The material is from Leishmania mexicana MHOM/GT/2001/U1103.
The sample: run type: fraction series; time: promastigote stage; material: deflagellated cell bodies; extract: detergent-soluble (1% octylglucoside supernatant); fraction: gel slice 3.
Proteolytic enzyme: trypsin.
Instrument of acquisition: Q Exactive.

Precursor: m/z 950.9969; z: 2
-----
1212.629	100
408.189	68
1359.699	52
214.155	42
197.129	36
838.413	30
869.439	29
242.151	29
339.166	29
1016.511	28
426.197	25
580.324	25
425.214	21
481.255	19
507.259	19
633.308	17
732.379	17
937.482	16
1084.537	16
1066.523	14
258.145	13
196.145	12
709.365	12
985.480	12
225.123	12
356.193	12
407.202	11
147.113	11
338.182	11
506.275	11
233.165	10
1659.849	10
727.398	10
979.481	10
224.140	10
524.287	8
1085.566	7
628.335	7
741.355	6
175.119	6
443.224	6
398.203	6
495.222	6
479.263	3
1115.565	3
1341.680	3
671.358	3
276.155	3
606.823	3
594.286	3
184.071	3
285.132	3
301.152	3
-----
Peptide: QLNSVFPVFHVEEVEK
Certainty: secure, 99%
Chemical formula: C88H133N21O26 | Precursor error: +3.3 ppm | Matched intensity: 68% | Bond coverage: 12 of 15 | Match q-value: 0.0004 | Species: Leishmania mexicana | Order not fixed by the main ion series: Q1-L2, E12-V14
Identified fragments: 147.113: y1, 276.155: y2, 633.308: y5, 732.379: y6, 869.439: y7, 1016.511: y8, 1115.565: y9, 1212.629: y10, 606.823: y10^2, 1359.699: y11, 1659.849: y14, 242.151: b2, 356.193: b3, 443.224: b4, 258.145: y2-H2O, 1341.680: y11-H2O, 224.140: b2-H2O, 225.123: b2-NH3, 338.182: b3-H2O, 339.166: b3-NH3, 425.214: b4-H2O, 426.197: b4-NH3, 524.287: b5-H2O, 671.358: b6-H2O, 214.155: a2, 197.129: int PV, 301.152: int NSV, 481.255: int PVFH, 495.222: int HVEE, 580.324: int PVFHV, 709.365: int PVFHVE